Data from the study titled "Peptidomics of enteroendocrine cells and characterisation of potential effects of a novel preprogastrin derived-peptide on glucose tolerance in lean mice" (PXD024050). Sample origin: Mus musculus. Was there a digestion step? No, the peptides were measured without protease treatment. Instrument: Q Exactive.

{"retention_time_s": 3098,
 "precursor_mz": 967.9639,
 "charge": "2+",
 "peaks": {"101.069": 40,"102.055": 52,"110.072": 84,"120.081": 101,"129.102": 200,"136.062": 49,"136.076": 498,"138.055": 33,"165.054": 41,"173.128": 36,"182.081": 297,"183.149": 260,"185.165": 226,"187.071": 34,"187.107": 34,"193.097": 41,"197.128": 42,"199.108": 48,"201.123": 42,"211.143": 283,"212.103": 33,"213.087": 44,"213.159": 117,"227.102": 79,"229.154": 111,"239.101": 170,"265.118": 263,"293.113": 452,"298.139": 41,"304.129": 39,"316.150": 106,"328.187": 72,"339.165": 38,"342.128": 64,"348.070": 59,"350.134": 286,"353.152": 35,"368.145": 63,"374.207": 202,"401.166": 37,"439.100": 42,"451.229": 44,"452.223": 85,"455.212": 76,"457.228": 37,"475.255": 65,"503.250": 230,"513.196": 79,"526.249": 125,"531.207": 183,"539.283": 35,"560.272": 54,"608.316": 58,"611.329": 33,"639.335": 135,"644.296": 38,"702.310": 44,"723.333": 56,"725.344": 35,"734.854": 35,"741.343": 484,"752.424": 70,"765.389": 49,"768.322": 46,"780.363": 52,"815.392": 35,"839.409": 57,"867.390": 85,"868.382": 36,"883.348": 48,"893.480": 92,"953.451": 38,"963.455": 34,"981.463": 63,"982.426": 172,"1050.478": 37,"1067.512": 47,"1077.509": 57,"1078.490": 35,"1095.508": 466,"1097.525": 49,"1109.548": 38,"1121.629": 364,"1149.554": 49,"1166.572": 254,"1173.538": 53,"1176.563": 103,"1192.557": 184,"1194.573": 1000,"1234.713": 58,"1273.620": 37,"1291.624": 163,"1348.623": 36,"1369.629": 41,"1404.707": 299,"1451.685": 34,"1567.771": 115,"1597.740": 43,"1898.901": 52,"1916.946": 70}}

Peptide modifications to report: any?
None.

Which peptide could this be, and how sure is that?
VLDSGDGVTHNVPIYEGY 0.99

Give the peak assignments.
1194.57 [b12], 136.08 [Imm-Y], 741.34 [y6], 1095.51 [b11], 293.11 [int(YE)], 1404.71 [b14], 182.08 [y1], 350.13 [y3-H2O], 211.14 [int(PI)], 265.12 [int(YE-CO)], 183.15 [int(PI-CO)], 1166.57 [a12], 503.25 [int(PIYE)], 185.17 [a2], 374.21 [int(PIY)], 1192.56 [y10], 531.21 [y4], 239.10 [y2], 1291.62 [b13], 213.16 [b2], 1567.77 [b15], 316.15 [int(LDS)], 1176.56 [b12-H2O], 452.22 [int(VTHN)], 110.07 [Imm-H], 513.20 [y4-H2O], 328.19 [b3], 368.15 [y3], 981.46 [b10], 723.33 [y6-H2O], 560.27 [int(PIYEG)], 102.06 [Imm-E], 1067.51 [a11], 197.13 [int(VP)], 201.12 [int(VT)], 298.14 [int(LDS-H2O)], 1273.62 [b13-H2O], 173.13 [int(VT-CO)], 725.34 [b8-H2O], 187.07 [int(EG)], 963.46 [b10-H2O]